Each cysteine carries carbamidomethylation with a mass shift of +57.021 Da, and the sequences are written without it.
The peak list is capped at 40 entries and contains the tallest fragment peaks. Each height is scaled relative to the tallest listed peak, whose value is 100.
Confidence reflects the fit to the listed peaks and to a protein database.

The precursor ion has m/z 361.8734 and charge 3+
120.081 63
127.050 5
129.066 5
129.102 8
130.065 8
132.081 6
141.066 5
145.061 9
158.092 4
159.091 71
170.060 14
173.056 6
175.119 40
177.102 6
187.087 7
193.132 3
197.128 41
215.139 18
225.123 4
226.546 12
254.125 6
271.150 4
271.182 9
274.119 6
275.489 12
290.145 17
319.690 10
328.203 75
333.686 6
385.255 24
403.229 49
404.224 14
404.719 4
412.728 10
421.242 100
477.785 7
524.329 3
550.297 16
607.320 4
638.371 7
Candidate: ELWNRPLR [high]
Share of listed intensity explained: 54%
Source protein: Glycine--tRNA ligase beta subunit (glyS, A0ABX5QR21)
Species: Fervidobacterium changbaicum
Observed mass: 1082.598 Da
Peak assignments: 421.24: y6(2+) | 328.20: y5(2+) | 159.09: imm W | 175.12: y1 | 385.26: y3 | 215.14: a2 | 412.73: y6-NH3(2+) | 319.69: y5-NH3(2+) | 271.18: y4(2+) | 638.37: y5-NH3 | 477.79: y7(2+) | 158.09: y1-NH3 | 271.15: internal-NR | 225.12: b2-H2O | 524.33: y4-NH3 | 193.13: y3(2+)

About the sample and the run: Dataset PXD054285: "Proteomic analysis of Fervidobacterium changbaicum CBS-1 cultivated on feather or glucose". Organism: Fervidobacterium changbaicum. Experimental condition: strain: CBS-1; genome: CP026721. For digestion, trypsin was used. Instrument = Orbitrap Exploris 480.